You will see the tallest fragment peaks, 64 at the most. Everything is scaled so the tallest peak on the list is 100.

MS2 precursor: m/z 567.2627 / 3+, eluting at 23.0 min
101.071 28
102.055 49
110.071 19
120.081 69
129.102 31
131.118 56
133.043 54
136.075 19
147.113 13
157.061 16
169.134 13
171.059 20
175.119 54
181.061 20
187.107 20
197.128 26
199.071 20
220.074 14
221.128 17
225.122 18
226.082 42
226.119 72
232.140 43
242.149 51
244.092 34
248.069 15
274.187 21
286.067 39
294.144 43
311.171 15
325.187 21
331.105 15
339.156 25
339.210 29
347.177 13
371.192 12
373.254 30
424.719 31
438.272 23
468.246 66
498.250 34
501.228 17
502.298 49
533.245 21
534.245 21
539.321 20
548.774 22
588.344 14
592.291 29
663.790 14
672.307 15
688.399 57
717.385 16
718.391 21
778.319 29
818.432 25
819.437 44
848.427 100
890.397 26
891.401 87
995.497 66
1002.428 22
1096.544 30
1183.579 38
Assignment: ENLC[+57.0215]STFC[+57.0215]K[+58.0055]EVVR
Confidence in the match: 0.75
Lower-ranked matches: none in contention
Neutral mass: 1698.766 Da
Interpreted peaks: 102.055 = a1, 120.081 = F immonium, 133.043 = C(cam) immonium, 175.119 = y1, 226.082 = b2-H2O, 244.092 = b2, 274.187 = y2, 373.254 = y3, 424.719 = y6^2, 498.250 = y7^2, 502.298 = y4, 548.774 = y8^2, 592.291 = y9^2, 663.790 = y10-NH3^2, 672.307 = y10^2, 688.399 = y5, 848.427 = y6, 995.497 = y7, 1096.544 = y8, 1183.579 = y9

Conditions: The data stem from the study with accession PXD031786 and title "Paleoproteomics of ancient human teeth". Sample origin: Homo sapiens. Recorded for this sample: material: ancient tooth. Digestion enzyme: trypsin. Instrument: Orbitrap Exploris 480.